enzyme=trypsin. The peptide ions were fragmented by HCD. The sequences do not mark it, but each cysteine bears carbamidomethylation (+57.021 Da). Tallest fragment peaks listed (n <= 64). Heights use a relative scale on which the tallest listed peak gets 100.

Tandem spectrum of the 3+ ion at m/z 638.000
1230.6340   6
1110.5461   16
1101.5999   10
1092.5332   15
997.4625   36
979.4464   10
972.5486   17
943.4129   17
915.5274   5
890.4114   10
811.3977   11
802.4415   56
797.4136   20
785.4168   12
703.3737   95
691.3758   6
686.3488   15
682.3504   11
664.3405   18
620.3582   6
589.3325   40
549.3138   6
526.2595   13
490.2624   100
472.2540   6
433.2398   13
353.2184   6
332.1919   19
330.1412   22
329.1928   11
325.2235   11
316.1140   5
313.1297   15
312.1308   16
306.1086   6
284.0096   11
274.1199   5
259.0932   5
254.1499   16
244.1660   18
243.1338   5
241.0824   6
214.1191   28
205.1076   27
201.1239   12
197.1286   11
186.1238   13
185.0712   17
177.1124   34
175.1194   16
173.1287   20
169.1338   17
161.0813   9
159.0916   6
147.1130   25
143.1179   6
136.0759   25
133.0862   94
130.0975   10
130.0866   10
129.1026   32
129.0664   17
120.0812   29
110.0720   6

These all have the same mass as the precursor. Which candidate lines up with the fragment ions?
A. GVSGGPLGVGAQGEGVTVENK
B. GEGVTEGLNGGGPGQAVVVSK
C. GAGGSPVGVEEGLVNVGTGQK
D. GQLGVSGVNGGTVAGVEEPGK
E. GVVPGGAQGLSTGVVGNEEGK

C, i.e. GAGGSPVGVEEGLVNVGTGQK. b and y ions that find a matching peak: 1 for A, 2 for B, 18 for C, 1 for D and 2 for E.

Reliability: confident, 99%
Assignments: 147.1130: y1 | 332.1919: y3 | 433.2398: y4 | 490.2624: y5 | 589.3325: y6 | 703.3737: y7 | 802.4415: y8 | 915.5274: y9 | 972.5486: y10 | 1101.5999: y11 | 1230.6340: y12 | 129.0664: b2 | 330.1412: b5 | 526.2595: b7 | 682.3504: b9 | 811.3977: b10 | 997.4625: b12 | 1110.5461: b13 | 129.1026: y1-H2O | 130.0866: y1-NH3 | 472.2540: y5-H2O | 686.3488: y7-NH3 | 785.4168: y8-NH3 | 312.1308: b5-H2O | 664.3405: b9-H2O | 979.4464: b12-H2O | 1092.5332: b13-H2O | 169.1338: internal-PV-CO | 186.1238: internal-VN-CO | 197.1286: internal-PV | 214.1191: internal-VN | 241.0824: internal-EE-H2O | 254.1499: internal-PVG | 259.0932: internal-EE | 316.1140: internal-EEG | 353.2184: internal-PVGV